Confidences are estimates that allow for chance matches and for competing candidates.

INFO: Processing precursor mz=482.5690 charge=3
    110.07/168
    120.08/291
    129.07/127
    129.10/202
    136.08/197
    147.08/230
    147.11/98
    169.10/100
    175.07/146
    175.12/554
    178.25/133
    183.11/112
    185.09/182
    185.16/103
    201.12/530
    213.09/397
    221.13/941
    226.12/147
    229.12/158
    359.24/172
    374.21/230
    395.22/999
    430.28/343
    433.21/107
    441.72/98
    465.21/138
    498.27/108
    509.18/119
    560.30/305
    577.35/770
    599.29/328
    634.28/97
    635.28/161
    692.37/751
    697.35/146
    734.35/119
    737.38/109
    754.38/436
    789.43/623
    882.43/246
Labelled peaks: 175.12 y1 +R; 374.21 y3 +AQ; 560.30 y4 +W; 697.35 y5 +H; 754.38 y6 +G; 882.43 y7 +Q; 441.72 y7(2+); 498.27 y8(2+) +I; 599.29 y10(2+) +SD; 433.21 y7-NH3(2+); 221.13 a2; 110.07 Imm-H; 120.08 Imm-F
Peptide matches:
1. TFSDIQGHWAQR 99%
PTMs: none | Molecular formula: C64H92N20O19 | Calculated monoisotopic mass: 1444.6848 Da | Error: +0.3 ppm | Share of listed intensity explained: 35% | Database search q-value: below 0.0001 | Precursor neutral mass: 1444.685 Da | Residues the ladder does not order: T1-F2, S3-D4, A10-Q11
Likely interfering peptide: SSPDFAALR (2+), giving 175.07 b2; 359.24 y3; 430.28 y4; 577.35 y5; 692.37 y6; 789.43 y7

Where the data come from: The sample was obtained from Moorella thermoacetica ATCC 39073. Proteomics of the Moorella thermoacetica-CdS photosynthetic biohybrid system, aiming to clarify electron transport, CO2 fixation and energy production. Experimental condition: strain: ATCC 39073. Protein cleavage by trypsin. Acquisition details: instrument Orbitrap Fusion Lumos, fragmentation HCD.